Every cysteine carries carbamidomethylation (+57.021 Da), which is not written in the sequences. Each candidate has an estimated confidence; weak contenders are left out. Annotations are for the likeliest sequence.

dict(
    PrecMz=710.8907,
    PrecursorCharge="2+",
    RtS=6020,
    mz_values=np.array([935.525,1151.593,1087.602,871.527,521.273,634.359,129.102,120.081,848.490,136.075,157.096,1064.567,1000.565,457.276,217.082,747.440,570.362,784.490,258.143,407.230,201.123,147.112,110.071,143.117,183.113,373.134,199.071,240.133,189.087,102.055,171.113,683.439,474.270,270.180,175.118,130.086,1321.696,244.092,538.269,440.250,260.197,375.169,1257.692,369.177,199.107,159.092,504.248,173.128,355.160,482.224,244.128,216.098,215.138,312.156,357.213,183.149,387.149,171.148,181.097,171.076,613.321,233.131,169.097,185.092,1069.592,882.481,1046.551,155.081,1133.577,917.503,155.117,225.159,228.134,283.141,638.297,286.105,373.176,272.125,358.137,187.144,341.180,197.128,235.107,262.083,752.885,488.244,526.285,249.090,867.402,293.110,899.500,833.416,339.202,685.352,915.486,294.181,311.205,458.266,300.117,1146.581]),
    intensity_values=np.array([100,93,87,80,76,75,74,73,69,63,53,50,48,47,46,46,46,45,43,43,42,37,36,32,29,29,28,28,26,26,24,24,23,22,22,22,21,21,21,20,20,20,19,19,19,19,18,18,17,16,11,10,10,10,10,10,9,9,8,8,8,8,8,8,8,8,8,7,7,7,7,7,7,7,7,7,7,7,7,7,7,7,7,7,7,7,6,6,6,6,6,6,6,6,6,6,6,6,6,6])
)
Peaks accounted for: 147.112 is y1 +K | 260.197 is y2 +L | 407.230 is y3 +M[Oxidation] | 521.273 is y4 +N | 634.359 is y5 +L | 747.440 is y6 +L | 848.490 is y7 +T | 935.525 is y8 +S | 1064.567 is y9 +E | 1151.593 is y10 +S | 1321.696 is y12 +GL | 157.096 is b2 +VG | 270.180 is b3 +L | 357.213 is b4 +S | 130.086 is y1-NH3 | 457.276 is y4-CH4SO | 504.248 is y4-NH3 | 570.362 is y5-CH4SO | 683.439 is y6-CH4SO | 784.490 is y7-CH4SO | 871.527 is y8-CH4SO | 917.503 is y8-H2O | 1000.565 is y9-CH4SO | 1046.551 is y9-H2O | 1087.602 is y10-CH4SO | 1133.577 is y10-H2O | 339.202 is b4-H2O | 882.481 is b9-H2O | 129.102 is a2 | 240.133 is internal-GLS-H2O | 258.143 is internal-GLS | 375.169 is internal-LNM[Oxidation] | 102.055 is immonium E
Sequence: VGLSESTLLNM[Oxidation]LK
Confidence: 99%
Modifications: oxidation on M11; Chemical formula: C61H109N15O21S; Precursor error: +1.8 ppm; Explained intensity: 58%; Cleavages seen: 12 of 12

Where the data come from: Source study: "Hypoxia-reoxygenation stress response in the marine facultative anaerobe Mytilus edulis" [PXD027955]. Organism of origin: Mytilus edulis. The sample: material: digestive gland mitochondria; extract: phosphoprotein enrichment; treatment: hypoxia-reoxygenation (10 min anoxia, 15 min reoxygenation). Digest: trypsin. Acquisition instrument: Q Exactive.